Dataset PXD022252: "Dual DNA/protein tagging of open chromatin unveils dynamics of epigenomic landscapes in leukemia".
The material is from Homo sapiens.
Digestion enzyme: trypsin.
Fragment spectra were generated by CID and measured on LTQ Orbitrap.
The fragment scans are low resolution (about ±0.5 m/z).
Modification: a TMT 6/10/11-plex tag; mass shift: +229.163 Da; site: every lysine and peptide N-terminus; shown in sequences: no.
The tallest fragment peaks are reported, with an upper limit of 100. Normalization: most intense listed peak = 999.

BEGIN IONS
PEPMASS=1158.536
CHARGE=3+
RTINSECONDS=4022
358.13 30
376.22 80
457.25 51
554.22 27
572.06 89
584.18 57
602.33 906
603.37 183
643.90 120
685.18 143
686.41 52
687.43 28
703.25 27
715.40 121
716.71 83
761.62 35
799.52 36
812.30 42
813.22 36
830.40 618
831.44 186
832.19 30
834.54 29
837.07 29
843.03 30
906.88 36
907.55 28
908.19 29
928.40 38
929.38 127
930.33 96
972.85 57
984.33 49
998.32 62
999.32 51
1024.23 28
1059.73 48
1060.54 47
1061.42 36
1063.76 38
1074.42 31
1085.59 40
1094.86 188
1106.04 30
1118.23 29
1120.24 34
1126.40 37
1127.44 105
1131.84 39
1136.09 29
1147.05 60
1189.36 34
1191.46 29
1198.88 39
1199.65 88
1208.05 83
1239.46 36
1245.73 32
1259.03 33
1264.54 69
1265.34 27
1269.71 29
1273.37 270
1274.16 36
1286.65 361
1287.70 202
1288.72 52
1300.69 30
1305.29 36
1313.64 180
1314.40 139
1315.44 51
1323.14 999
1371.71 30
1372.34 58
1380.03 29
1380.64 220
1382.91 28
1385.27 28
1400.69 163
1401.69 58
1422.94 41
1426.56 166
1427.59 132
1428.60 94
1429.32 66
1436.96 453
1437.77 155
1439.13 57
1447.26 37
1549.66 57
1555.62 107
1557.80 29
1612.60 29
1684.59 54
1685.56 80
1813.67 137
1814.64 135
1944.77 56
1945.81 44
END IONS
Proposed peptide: AGPGADNGEEGEIEEEMENPEMVDLPEK
Confidence: secure, 99%
Also possible: nothing close
Mods: only the fixed ones
Molecular formula: C139[13C]8H231N33[15N]2O57S2
Monoisotopic mass: 3472.5904 Da
Explained intensity: 55%
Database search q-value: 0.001
From protein: Metastasis-associated protein MTA1 (MTA1, Q13330)
Protein's organism: Homo sapiens
Neutral mass: 3472.586 Da
Order not fixed by the main ion series: A1-N7, G8-E9, G11-I13, P20-M22, P26-E27
Labelled peaks: y1 at 376.22; y3 at 602.33; y4 at 715.40; y5 at 830.40; y6 at 929.38; y9 at 1286.65; y9^2 at 643.90; y10 at 1400.69; b7 at 812.30; b9 at 998.32; b10 at 1127.44; b13 at 1426.56; b14 at 1555.62; b15 at 1684.59; b16 at 1813.67; b17 at 1944.77; b17^2 at 972.85; b19^2 at 1094.86; b22^2 at 1273.37; b25^2 at 1436.96; b23-H2O^2 or b12 at 1313.64; y3 iso1 at 603.37; y5 iso1 at 831.44; y6 iso1 at 930.33; y9 iso1 at 1287.70; y10 iso1 at 1401.69; b13 iso1 at 1427.59; b16 iso1 at 1814.64; b17 iso1 at 1945.81